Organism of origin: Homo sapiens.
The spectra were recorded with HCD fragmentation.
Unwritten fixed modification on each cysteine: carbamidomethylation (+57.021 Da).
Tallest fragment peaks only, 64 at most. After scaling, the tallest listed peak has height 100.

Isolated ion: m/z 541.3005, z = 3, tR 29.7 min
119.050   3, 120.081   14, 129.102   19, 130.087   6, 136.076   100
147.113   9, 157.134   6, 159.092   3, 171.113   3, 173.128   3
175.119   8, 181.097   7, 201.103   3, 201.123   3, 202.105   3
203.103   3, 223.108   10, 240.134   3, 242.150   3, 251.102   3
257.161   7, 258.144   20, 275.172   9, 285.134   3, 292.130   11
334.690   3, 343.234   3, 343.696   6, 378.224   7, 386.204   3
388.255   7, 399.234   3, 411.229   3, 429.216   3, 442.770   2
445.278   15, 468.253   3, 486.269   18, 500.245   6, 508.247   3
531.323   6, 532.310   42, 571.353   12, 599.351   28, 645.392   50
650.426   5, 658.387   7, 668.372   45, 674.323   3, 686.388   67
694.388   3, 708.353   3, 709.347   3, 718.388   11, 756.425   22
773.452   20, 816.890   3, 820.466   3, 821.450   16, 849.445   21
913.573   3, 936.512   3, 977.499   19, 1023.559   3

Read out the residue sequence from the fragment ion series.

A neutral mass of 1620.880 Da follows from the precursor at m/z 541.3005 with charge 3+.

y ions: C-terminus first, starting mass water plus a proton (19.018):
y1 147.113: +128.095 = K
y2 275.172: +128.059 = Q
y3 388.255: +113.083 = L/I
y4 445.278: +57.023 = G
y5 532.310: +87.032 = S
y6 645.392: +113.082 = L/I
y7 773.452: +128.060 = Q
y8 936.512: +163.060 = Y
y9 1023.559: +87.047 = S
Subtract the last y ion from the whole peptide (MH+): 598.33 = a gap that this step does not resolve

The b series goes from the N-terminus, and its starting value is a proton (1.007):
b ion 399.234: +398.227 = a gap that this step does not resolve
b ion 486.269: +87.035 = S
b ion 599.351: +113.082 = L/I
b ion 686.388: +87.037 = S
b ion 849.445: +163.057 = Y
b ion 977.499: +128.054 = Q

Reading, N- to C-terminus: [398.227 Da]SLSYQLSGLQK (unresolved stretches are given as masses). Each L may be isoleucine.

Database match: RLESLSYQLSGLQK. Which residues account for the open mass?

- RLE: calculated 398.228, observed 398.227
The peptide's calculated mass is 1620.884 Da.

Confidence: confident, 99%
Fragment ions:
147.113: y1
275.172: y2
388.255: y3
445.278: y4
532.310: y5
645.392: y6
773.452: y7
936.512: y8
1023.559: y9
399.234: b3
486.269: b4
599.351: b5
686.388: b6
343.696: b6++
849.445: b7
977.499: b8
129.102: y1-H2O
130.087: y1-NH3
257.161: y2-H2O
258.144: y2-NH3
756.425: y7-NH3
378.224: y7-H2O++
468.253: b4-H2O
668.372: b6-H2O
334.690: b6-H2O++
571.353: a5
658.387: a6
821.450: a7
171.113: int GL
173.128: int SL-CO
201.123: int SL
223.108: int SY-CO
242.150: int QL
251.102: int SY
292.130: int YQ
386.204: int QLSG
136.076: Imm-Y